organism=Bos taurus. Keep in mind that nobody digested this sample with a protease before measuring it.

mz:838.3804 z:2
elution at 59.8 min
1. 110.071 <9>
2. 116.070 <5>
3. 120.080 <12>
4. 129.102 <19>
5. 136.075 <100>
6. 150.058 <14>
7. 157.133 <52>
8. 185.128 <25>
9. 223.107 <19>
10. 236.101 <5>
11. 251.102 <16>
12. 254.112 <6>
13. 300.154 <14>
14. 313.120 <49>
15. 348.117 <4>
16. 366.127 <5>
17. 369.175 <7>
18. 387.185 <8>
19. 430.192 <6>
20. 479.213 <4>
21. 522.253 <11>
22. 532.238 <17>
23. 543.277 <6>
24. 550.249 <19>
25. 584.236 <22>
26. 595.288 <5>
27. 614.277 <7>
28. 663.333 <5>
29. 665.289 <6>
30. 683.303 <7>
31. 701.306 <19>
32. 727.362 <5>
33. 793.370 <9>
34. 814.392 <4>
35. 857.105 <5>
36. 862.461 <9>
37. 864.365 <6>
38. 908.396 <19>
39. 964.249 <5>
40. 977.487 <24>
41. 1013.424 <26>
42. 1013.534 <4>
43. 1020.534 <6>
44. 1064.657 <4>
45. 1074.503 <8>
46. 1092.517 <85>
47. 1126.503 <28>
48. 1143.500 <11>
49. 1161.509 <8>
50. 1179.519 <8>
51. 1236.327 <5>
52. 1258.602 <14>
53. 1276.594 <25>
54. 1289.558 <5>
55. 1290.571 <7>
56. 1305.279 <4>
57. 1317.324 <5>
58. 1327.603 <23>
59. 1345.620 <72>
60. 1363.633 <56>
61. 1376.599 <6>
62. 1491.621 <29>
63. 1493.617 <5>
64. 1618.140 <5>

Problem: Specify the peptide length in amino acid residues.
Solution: Number of residues: 15.

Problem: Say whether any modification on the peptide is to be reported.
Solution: No, none to report.

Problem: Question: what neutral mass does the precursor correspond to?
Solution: 1674.746 Da, i.e. (m/z − 1.00728) × 2.

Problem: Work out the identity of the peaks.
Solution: imm Y (136.08), y1 (150.06), a2 (157.13), b2 (185.13), int(SY-28) (223.11), int(SY) (251.10), b3 (300.15), y2 (313.12), int(DSY-18) (348.12), int(DSY) (366.13), b4-18 (369.18), b4 (387.19), int(KADD) (430.19), int(IDSY) (479.21), a5 (522.25), b5-18 (532.24), b5 (550.25), y5 (584.24), b11(2+) (595.29), b6 (663.33), b8 (862.46), b9 (977.49), y9 (1013.42), b10-18 (1074.50), b10 (1092.52), y10 (1126.50), b12 (1276.59), y11 (1289.56), y11 13C (1290.57), b13-18 (1345.62), b13 (1363.63), y12 (1376.60), y13 (1491.62)

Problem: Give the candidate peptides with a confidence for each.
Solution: {"AIDSYIKADDPSSYM": "firm"}

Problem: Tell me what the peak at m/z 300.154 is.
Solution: m/z 300.154 is due to b3, that is, the first 3 residues (AID), charge 1+.